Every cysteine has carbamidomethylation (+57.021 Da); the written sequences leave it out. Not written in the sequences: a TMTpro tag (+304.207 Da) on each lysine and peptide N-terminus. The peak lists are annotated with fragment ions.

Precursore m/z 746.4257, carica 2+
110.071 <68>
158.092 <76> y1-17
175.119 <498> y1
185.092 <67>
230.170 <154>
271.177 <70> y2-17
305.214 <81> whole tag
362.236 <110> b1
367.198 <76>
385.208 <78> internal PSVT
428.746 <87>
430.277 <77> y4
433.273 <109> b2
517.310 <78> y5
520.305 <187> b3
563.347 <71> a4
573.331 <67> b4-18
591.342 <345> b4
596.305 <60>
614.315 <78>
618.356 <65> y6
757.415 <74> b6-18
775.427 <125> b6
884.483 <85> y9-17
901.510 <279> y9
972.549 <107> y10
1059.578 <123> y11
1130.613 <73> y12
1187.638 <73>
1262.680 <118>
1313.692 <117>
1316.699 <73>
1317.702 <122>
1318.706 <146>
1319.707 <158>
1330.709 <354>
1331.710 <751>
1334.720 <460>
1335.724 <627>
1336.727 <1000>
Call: GASAPSVTSAALR
ID confidence: 0.99
Precursor mass error: -0.6 ppm
Intensity explained: 38%
Bonds covered: 9 of 12
Precursor neutral mass: 1490.837 Da
Order not shown by the fragments: P5-S6, A10-L12

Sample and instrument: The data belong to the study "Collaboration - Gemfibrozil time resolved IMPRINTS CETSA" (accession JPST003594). In terms of species, the sample is from Homo sapiens. The sample: strain: PC3; fraction: 8. Protease: trypsin. Instrument: Q Exactive, HCD.